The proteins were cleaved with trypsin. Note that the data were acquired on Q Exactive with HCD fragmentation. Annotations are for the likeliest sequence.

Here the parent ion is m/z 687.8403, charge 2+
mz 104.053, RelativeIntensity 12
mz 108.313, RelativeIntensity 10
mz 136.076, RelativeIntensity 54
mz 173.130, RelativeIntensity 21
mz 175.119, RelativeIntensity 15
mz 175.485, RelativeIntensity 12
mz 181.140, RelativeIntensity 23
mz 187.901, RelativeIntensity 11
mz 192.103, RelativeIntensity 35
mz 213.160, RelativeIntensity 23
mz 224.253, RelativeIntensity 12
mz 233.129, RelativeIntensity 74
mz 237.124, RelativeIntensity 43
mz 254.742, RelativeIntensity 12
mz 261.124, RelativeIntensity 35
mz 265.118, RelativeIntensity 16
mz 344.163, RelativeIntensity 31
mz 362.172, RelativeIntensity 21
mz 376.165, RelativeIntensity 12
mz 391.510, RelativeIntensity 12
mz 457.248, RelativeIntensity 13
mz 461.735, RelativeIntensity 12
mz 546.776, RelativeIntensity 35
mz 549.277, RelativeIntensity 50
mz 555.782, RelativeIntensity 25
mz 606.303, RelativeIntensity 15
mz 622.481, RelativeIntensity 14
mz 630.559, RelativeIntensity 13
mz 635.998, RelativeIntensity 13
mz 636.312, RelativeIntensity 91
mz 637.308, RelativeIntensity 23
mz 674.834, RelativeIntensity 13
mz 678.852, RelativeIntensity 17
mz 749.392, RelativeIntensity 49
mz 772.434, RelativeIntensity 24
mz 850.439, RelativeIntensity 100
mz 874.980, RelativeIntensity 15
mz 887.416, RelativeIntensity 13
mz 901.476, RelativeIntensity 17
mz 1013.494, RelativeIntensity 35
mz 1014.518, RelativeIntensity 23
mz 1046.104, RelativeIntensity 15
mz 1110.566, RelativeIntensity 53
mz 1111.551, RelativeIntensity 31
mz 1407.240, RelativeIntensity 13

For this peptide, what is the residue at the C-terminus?
R, arginine.

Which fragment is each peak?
{"y1": 175.12, "y4": 549.28, "y5": 636.31, "y6": 749.39, "y7": 850.44, "y8": 1013.49, "y9": 1110.57, "y9^2": 555.78, "y10^2": 606.30, "b2": 265.12, "b3": 362.17, "y9-18^2": 546.78, "b3-18": 344.16, "a2": 237.12, "internal PY-28": 233.13, "internal PY": 261.12, "Y immonium": 136.08}

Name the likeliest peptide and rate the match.
1) YTPYTISPYNR - 99%

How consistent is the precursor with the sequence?
The m/z calculates to 687.8381, so the error is +3.3 ppm.

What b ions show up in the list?
b2 and b3.

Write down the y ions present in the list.
y1, y4, y5, y6, y7, y8, y9 and y10.

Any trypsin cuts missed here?
The peptide contains none.